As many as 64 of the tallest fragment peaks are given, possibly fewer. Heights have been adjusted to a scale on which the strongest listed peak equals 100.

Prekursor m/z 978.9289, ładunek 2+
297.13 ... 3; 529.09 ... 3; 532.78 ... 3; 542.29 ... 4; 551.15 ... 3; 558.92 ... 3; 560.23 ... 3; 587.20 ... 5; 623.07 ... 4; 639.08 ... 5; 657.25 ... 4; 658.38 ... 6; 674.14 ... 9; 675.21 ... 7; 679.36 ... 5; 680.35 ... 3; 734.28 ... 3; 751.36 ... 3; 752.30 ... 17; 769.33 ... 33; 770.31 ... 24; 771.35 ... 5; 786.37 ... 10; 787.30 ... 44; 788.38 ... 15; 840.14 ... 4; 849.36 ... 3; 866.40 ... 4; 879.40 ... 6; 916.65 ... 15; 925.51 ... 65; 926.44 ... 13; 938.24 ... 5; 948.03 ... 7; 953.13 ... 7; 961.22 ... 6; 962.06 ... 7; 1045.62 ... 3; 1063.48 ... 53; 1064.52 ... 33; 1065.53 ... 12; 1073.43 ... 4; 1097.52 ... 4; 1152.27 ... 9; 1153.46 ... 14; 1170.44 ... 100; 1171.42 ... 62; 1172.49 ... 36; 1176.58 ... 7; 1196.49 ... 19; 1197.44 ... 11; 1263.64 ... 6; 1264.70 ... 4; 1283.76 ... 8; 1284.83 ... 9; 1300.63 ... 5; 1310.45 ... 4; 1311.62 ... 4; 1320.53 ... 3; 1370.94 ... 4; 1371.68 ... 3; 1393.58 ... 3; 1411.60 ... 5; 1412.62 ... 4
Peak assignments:
| m/z | ion |
|---|---|
| 658.38 | y5 |
| 786.37 | y6 +Q |
| 1073.43 | y9 +SSI |
| 1170.44 | y10 +P |
| 1283.76 | y11 +L |
| 587.20 | b5 |
| 674.14 | b6 +S |
| 787.30 | b7 +L |
| 657.25 | b6-NH3 |
| 769.33 | b7-H2O |
| 866.40 | b8-H2O |
| 1153.46 | b11-H2O or y10-NH3 |
| 788.38 | b7 13C |
Likeliest peptide: NIDDESLPSSIQTM[Dioxidation]SC[Carbamidomethyl]K
Posterior probability: 40%
Other contenders: something else, probability 60%
Precursor neutral mass: 1955.843 Da

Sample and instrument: The origin of the sample is Homo sapiens. Recorded for this sample: strain: MCF-7; material: cells; extract: immunoprecipitate, in-gel trypsin digest. The protein sample was treated with trypsin for digestion. Fragments were measured at unit resolution, so match them within 0.5 m/z.